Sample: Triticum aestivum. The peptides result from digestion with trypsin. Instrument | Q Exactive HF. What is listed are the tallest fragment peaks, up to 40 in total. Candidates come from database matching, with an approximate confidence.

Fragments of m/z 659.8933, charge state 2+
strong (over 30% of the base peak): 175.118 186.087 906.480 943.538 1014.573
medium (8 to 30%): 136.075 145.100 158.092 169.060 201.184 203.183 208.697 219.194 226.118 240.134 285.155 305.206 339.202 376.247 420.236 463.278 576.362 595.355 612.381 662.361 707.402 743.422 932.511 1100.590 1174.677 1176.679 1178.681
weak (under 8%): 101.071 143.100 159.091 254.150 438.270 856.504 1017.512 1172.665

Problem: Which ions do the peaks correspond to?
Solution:
* 175.118 = y1 +R
* 612.381 = y5
* 743.422 = y6 +M
* 856.504 = y7 +L
* 943.538 = y8 +S
* 376.247 = b1 +(itraq8)-A
* 463.278 = b2 +S
* 576.362 = b3 +L
* 707.402 = b4 +M
* 932.511 = b6 +PQ
* 158.092 = y1-NH3
* 595.355 = y5-NH3
* 420.236 = y7-NH3^2
* 339.202 = internal-PQI
* 438.270 = internal-PQIV
* 101.071 = imm Q

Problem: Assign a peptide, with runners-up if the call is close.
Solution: (itraq8)-ASLMPQIVR
Assignment confidence: 0.99

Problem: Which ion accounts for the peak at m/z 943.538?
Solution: The peak at m/z 943.538 is assigned to y8, which represents the last 8 residues (SLMPQIVR), charge 1+.